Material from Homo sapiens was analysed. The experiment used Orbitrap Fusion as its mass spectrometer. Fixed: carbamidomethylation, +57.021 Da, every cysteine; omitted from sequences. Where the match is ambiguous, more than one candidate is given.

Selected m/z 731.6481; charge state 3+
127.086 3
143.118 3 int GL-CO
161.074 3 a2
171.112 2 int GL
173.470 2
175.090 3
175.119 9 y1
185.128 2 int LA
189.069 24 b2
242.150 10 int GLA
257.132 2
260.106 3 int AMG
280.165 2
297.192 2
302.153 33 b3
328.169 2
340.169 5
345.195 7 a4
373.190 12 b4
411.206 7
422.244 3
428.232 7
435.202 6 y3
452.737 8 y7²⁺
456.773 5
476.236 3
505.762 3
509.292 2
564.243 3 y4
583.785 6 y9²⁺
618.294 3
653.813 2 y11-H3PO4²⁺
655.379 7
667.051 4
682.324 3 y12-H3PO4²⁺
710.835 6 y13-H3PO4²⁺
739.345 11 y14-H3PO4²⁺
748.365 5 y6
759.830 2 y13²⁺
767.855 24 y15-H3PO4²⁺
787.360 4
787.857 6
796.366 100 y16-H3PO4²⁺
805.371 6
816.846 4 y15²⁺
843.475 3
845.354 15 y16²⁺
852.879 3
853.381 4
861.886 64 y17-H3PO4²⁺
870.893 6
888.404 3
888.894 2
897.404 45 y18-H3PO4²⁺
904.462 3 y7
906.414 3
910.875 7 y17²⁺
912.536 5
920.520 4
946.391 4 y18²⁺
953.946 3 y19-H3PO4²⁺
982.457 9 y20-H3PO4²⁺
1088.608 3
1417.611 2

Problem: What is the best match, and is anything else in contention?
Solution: MGLAMGGGGGAS(ph)FDRAIEMER
Confidence in the match: high
Alternatives: none

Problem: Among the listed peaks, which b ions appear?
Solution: b2, b3 and b4.

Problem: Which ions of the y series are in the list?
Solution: y1, y3, y4, y6, y7, y9, y13, y15, y16, y17 and y18.